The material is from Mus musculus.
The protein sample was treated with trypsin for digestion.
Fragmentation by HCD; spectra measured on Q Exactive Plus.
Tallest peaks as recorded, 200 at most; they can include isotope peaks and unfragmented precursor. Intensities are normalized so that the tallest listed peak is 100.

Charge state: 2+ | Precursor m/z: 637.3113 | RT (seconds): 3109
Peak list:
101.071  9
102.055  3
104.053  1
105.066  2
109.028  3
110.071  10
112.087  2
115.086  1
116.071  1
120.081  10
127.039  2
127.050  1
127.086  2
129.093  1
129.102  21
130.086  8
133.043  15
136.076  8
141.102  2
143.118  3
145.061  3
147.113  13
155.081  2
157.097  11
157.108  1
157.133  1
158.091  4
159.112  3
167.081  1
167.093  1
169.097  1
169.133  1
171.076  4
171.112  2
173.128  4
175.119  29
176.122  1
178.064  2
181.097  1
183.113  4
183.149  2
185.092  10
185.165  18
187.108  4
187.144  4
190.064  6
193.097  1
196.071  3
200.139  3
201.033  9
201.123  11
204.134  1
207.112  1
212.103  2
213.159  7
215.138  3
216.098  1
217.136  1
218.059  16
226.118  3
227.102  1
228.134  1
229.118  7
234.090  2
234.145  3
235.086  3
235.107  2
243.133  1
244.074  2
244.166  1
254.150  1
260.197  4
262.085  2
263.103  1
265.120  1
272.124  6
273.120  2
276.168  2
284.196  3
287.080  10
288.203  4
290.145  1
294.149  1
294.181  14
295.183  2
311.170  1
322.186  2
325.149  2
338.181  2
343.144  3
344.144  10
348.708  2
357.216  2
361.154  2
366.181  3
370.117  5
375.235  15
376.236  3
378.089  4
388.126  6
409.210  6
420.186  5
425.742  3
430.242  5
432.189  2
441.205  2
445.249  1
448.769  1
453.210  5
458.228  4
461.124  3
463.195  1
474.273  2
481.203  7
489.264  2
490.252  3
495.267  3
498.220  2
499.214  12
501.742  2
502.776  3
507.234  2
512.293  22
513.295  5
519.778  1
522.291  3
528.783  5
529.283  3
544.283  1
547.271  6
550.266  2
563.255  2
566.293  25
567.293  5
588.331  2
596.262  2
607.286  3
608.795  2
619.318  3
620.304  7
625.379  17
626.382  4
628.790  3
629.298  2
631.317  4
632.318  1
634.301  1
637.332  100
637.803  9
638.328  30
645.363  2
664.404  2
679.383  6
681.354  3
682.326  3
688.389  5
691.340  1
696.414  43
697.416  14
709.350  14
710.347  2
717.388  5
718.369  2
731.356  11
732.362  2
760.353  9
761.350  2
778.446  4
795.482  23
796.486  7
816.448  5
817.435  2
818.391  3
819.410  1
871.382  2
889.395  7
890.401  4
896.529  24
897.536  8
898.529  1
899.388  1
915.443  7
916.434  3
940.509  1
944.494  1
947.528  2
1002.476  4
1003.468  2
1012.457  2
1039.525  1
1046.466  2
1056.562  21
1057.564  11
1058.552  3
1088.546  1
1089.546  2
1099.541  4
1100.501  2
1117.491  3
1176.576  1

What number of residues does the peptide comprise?
Its length is 11 residues.

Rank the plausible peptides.
* GC(+57.02)C(+57.02)TVALHSIR (0.99)

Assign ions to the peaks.
* 110.071 = immonium H
* 112.087 = immonium R-NH3
* 133.043 = immonium C(cam)
* 157.108 = y1-H2O
* 158.091 = y1-NH3
* 175.119 = y1
* 176.122 = y1 M+1
* 190.064 = a2
* 218.059 = b2
* 284.196 = int. VAL
* 288.203 = y2
* 322.186 = int. ALH
* 338.181 = int. LHS
* 343.144 = int. C(+57.02)TV-H2O
* 348.708 = y6^2
* 361.154 = int. C(+57.02)TV
* 375.235 = y3
* 376.236 = y3 M+1
* 378.089 = b3
* 432.189 = int. C(+57.02)TVA
* 448.769 = y8^2
* 461.124 = b4-H2O
* 495.267 = y4-NH3
* 512.293 = y4
* 513.295 = y4 M+1
* 519.778 = y9-H2O^2
* 528.783 = y9^2
* 529.283 = y9^2 M+1
* 608.795 = y10^2
* 625.379 = y5
* 626.382 = y5 M+1
* 679.383 = y6-NH3
* 696.414 = y6
* 697.416 = y6 M+1
* 795.482 = y7
* 796.486 = y7 M+1
* 896.529 = y8
* 897.536 = y8 M+1
* 899.388 = b8
* 1039.525 = y9-NH3
* 1056.562 = y9
* 1057.564 = y9 M+1

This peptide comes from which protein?
Syntaphilin (Snph, Q80U23), residues 465 to 475.